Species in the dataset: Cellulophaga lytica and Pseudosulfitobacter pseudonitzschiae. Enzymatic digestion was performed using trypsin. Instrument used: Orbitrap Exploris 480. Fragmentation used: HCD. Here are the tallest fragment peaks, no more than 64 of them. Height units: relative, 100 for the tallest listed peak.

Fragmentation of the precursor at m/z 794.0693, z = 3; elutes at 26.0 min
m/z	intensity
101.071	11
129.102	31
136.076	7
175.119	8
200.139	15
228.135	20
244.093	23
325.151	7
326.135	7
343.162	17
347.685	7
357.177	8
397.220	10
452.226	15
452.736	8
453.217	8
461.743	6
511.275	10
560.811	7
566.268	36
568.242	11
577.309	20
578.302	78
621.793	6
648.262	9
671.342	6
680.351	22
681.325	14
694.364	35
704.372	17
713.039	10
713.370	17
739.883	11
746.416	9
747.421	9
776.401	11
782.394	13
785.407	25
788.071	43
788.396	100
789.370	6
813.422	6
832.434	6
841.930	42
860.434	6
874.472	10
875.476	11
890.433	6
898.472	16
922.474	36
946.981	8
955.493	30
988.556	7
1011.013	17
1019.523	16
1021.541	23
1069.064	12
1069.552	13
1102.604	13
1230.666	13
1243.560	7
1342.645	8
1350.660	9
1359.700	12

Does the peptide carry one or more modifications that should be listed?
The answer is no.

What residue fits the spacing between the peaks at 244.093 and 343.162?
Gap of 99.069 observed, consistent with residue mass 99.068 for valine (V).

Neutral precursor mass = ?
2379.186 Da. Working: subtract the proton mass 1.00728 from the m/z, then multiply by 3.

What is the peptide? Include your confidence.
QDVQNLGFKDDVVEVKNGYGR
Chance of being right: 0.99

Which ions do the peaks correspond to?
* 788.396 = precursor-NH3³⁺
* 788.071 = precursor-H2O³⁺
* 841.930 = y15²⁺
* 566.268 = y5
* 922.474 = y8
* 694.364 = y6
* 955.493 = y17²⁺
* 1021.541 = y9
* 244.093 = b2
* 228.135 = internal-VQ
* 343.162 = b3
* 1011.013 = y18-NH3²⁺
* 713.370 = y19³⁺+i
* 898.472 = y16²⁺
* 1019.523 = y18²⁺
* 200.139 = internal-VQ-CO
* 452.226 = y4
* 681.325 = b6-NH3
* 1102.604 = y10-H2O
* 1069.064 = y19²⁺
* 568.242 = b5-NH3
* 776.401 = y7-NH3
* 101.071 = a1
* 739.883 = y13²⁺
* 511.275 = y9²⁺
* 713.039 = y19³⁺
* 397.220 = y7²⁺
* 1350.660 = y12
* 175.119 = y1
* 452.736 = y8-H2O²⁺
* 946.981 = y17-NH3²⁺
* 326.135 = b3-NH3
* 560.811 = y10²⁺
* 347.685 = y6²⁺
* 1243.560 = b11-NH3
* 325.151 = b3-H2O
* 136.076 = Y immonium
* 813.422 = y14²⁺
* 461.743 = y8²⁺
* 621.793 = b11-H2O²⁺